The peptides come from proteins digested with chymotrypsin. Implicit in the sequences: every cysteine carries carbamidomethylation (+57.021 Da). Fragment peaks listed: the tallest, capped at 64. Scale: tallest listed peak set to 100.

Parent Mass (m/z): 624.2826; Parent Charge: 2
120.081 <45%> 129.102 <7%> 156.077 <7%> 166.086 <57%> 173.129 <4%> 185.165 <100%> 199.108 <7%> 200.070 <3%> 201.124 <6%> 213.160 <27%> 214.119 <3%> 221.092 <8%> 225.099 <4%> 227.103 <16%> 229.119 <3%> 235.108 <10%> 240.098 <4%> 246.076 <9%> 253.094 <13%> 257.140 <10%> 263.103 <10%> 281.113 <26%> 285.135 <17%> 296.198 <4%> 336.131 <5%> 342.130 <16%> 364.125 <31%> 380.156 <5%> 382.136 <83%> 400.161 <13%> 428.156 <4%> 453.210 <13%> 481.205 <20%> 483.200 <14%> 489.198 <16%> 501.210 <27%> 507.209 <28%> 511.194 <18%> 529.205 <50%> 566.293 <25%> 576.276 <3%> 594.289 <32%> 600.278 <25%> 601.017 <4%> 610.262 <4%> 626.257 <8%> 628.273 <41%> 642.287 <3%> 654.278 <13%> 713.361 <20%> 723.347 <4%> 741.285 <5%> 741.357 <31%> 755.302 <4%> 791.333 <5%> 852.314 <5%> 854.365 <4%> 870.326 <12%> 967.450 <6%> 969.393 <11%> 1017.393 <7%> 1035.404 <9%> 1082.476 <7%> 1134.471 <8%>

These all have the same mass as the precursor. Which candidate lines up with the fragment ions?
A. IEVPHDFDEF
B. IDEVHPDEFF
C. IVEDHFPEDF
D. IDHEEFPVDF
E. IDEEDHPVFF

C = IVEDHFPEDF. For the b and y ions, the match counts are 3 for A, 7 for B, 12 for C, 6 for D and 4 for E.

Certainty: 99%
Peak labels:
ion	m/z
immonium F	120.08
y1	166.09
a2	185.17
PE-CO internal	199.11
VE-CO internal	201.12
b2	213.16
DH-CO internal	225.10
PE internal	227.10
VE internal	229.12
DH internal	253.09
HF-CO internal	257.14
y2-H2O	263.10
y2	281.11
HF internal	285.14
PED internal	342.13
EDH-H2O internal	364.13
EDH internal	382.14
DHF internal	400.16
VEDH internal	481.21
y4-H2O	489.20
y4	507.21
EDHF internal	529.21
a5	566.29
b5-H2O	576.28
b5	594.29
y5	654.28
a6	713.36
b6-H2O	723.35
b6	741.36
y6	791.33
b8	967.45
y8-H2O	1017.39
y8	1035.40
b9	1082.48
y9	1134.47